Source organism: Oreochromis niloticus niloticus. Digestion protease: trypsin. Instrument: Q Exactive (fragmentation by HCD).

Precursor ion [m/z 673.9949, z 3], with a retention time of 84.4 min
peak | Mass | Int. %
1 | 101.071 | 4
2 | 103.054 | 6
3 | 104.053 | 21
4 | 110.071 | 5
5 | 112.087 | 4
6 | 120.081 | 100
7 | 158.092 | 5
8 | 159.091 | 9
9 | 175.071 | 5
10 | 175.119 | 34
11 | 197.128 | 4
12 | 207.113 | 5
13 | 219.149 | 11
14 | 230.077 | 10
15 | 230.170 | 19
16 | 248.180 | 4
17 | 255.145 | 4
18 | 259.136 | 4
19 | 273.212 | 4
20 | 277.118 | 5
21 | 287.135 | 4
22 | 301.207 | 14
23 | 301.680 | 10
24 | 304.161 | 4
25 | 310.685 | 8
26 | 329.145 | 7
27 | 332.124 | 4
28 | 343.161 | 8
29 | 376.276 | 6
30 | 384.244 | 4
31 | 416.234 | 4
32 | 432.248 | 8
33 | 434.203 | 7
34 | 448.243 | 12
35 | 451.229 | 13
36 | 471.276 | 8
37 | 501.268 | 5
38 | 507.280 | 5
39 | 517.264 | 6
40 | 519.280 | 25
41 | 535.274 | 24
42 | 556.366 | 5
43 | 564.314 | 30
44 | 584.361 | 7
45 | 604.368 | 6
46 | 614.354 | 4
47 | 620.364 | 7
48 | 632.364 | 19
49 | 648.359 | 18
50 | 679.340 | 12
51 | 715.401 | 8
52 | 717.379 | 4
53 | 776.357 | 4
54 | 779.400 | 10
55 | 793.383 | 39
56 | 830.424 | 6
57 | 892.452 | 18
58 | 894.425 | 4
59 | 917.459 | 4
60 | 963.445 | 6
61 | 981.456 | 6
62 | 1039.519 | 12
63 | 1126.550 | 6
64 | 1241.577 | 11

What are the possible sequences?
[TMT6plex]-AMSIM[Oxidation]N[Deamidated]SFVNDIFER
Match confidence: probable, 85%
Next best: [TMT6plex]-AM[Oxidation]SIMN[Deamidated]SFVNDIFER (outside chance, 10%)

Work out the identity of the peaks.
y1 175.119; y2 304.161; y3 451.229; y4 564.314; y5 679.340; y6 793.383; y7 892.452; y8 1039.519; y9 1126.550; y10 1241.577; b1 301.207; b2 432.248; b3 519.280; b4 632.364; b5 779.400; b6 894.425; b7 981.456; y1-NH3 158.092; y2-NH3 287.135; y3-NH3 434.203; y6-NH3 776.357; b3-H2O 501.268; b4-H2O 614.354; b5-CH4SO 715.401; b6-CH4SO 830.424; b7-CH4SO 917.459; b7-H2O 963.445; a1 273.212; a4 604.368; ND internal 230.077; FE internal 277.118; VND internal 329.145; NDI internal 343.161; imm. M 104.053; imm. R-NH3 112.087; imm. F 120.081; whole tag 230.170

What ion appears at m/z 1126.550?
The ion y9 gives the peak at m/z 1126.550; it corresponds to the last 9 residues (SFVNDIFER), charge 1+.

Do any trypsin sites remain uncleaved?
Missed cleavages: none.